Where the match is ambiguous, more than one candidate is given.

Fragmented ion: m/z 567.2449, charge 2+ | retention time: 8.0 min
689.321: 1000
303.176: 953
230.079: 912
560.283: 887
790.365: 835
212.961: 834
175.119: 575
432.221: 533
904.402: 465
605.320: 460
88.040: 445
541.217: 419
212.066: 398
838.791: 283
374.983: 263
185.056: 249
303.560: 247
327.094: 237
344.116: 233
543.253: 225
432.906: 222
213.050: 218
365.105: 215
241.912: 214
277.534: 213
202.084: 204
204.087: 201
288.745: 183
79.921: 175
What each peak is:
* 689.32 = y5
* 303.18 = y2
* 230.08 = b2
* 560.28 = y4
* 790.37 = y6
* 175.12 = y1
* 432.22 = y3
* 904.40 = y7
* 88.04 = a1
* 212.07 = b2-H2O
* 327.09 = b3-NH3
* 344.12 = b3
* 543.25 = y4-NH3
* 213.05 = b2-NH3
* 202.08 = a2
ID: DNNTEQEQR
Confidence in the match: 99%
Modifications: none | Formula: C42H68N16O21 | Calculated monoisotopic mass: 1132.4745 Da | Backbone bonds with an ion: 7 of 8 | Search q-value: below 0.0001 | Protein: Golgin A4 (GOLGA4, A0A3Q1N365) | Protein positions: 942-950 | Species: Bos taurus

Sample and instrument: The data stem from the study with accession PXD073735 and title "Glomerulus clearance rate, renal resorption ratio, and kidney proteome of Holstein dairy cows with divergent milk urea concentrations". Source organism: Bos taurus. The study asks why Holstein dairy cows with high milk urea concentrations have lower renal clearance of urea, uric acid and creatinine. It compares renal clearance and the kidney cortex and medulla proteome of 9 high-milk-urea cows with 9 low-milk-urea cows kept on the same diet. Sample details: strain: German Holstein; material: kidney cortex and medulla; medium: total mixed ration, 15% crude protein. Proteins were subjected to digestion with trypsin. Spectra from Q Exactive HF.